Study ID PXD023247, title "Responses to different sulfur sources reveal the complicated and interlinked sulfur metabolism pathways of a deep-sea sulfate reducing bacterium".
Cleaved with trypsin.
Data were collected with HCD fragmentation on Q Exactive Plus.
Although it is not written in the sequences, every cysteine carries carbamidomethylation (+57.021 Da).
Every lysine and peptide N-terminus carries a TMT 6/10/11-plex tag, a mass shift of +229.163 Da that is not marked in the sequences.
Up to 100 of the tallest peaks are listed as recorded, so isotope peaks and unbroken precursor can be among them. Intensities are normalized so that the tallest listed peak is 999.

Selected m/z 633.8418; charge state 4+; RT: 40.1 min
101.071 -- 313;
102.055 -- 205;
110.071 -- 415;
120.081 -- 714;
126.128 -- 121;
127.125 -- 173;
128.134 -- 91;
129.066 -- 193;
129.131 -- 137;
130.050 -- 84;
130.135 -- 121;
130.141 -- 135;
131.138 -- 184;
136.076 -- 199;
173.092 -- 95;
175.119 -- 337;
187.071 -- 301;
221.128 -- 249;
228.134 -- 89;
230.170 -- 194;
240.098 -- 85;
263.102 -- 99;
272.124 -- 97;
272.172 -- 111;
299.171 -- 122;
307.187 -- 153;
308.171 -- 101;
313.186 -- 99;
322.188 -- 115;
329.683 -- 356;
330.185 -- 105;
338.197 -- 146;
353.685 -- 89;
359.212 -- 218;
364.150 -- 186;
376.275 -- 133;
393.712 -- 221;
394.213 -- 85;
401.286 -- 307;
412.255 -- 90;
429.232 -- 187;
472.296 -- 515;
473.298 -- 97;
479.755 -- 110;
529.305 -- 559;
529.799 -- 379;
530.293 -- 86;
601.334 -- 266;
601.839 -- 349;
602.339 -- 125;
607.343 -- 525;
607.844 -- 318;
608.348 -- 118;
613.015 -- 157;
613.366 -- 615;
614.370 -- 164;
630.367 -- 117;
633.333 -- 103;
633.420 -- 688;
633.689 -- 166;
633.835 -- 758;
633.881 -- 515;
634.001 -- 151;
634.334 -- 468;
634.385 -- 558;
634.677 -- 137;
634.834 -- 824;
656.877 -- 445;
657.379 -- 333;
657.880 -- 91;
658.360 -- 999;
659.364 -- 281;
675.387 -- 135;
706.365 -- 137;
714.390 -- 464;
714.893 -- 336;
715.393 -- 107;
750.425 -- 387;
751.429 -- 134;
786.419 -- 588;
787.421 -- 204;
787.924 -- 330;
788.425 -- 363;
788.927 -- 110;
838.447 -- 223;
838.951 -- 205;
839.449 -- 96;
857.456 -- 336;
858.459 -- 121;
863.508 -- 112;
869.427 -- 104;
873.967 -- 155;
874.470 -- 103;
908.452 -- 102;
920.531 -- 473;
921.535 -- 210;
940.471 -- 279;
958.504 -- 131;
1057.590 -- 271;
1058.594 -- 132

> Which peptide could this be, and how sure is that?
EIGEQATFDVGVHGIHPDIIR
Reliability: confident, 99%

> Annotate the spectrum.
101.071 Imm-Q
102.055 Imm-E
110.071 Imm-H
120.081 Imm-F
126.128 reporter ion
127.125 reporter ion
128.134 reporter ion
129.131 reporter ion
130.135 reporter ion
130.141 reporter ion
131.138 reporter ion
173.092 internal AT
175.119 y1
187.071 internal GE
230.170 intact tag
263.102 internal FD
272.124 internal DVG
307.187 y5++
308.171 internal HGI
359.212 b1
364.150 internal TFD
401.286 y3
472.296 b2
473.298 b2 isotope
607.343 y11++
607.844 y11++ isotope
608.348 y11++ 2nd isotope
613.366 y5
614.370 y5 isotope
630.367 a4
656.877 y12++
657.379 y12++ isotope
657.880 y12++ 2nd isotope
658.360 b4
659.364 b4 isotope
714.390 y13++
714.893 y13++ isotope
715.393 y13++ 2nd isotope
750.425 y6
751.429 y6 isotope
786.419 b5
787.421 b5 isotope
787.924 y14++
788.425 y14++ isotope
788.927 y14++ 2nd isotope
838.447 y15++
838.951 y15++ isotope
839.449 y15++ 2nd isotope
857.456 b6
858.459 b6 isotope
863.508 y7
873.967 y16++
874.470 y16++ isotope
920.531 y8
921.535 y8 isotope
958.504 b7
1057.590 y9
1058.594 y9 isotope

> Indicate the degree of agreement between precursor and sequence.
The calculated m/z equals 633.8407; accordingly, the error equals +1.8 ppm.